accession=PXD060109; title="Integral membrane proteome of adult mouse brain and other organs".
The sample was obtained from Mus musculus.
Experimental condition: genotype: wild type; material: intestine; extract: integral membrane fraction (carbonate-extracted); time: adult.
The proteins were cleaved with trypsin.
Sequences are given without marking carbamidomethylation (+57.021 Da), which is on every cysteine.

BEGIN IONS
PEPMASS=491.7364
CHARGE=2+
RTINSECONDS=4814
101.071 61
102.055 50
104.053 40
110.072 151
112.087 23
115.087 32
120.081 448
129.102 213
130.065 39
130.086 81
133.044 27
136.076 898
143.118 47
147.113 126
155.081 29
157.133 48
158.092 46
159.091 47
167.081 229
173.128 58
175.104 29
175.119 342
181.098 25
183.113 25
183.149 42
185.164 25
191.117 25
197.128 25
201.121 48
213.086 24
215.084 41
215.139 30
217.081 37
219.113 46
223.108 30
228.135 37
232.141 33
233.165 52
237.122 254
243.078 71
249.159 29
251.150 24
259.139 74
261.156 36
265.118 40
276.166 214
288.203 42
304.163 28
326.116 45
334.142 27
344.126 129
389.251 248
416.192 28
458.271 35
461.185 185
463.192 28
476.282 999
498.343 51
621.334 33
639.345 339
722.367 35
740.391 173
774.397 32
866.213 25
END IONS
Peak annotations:
m/z 101.07: imm Q
m/z 104.05: imm M
m/z 112.09: imm R-NH3
m/z 136.08: imm Y
m/z 158.09: y1-NH3
m/z 173.13: internal SL-CO
m/z 175.12: y1
m/z 183.11: internal SL-H2O
m/z 197.13: internal LT-H2O
m/z 201.12: internal SL
m/z 215.08: a2
m/z 215.14: internal LT
m/z 237.12: internal TY-CO
m/z 243.08: b2
m/z 259.14: y2-NH3
m/z 265.12: internal TY
m/z 276.17: y2
m/z 326.12: b3-H2O
m/z 344.13: b3
m/z 389.25: y3
m/z 458.27: y4-H2O
m/z 476.28: y4
m/z 621.33: y5-H2O
m/z 639.35: y5
m/z 740.39: y6
Candidate peptides:
  (pyro)-QMTYSLTR (near certain)
PTMs: cyclisation to pyroglutamate on the N-terminus; Calculated monoisotopic mass: 981.4590 Da; Error: -0.7 ppm; Matched intensity: 63%; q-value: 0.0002; From protein: Mitochondrial dicarboxylate carrier (Slc25a10, Q9QZD8); Protein positions: 70-77; Neutral mass: 981.458 Da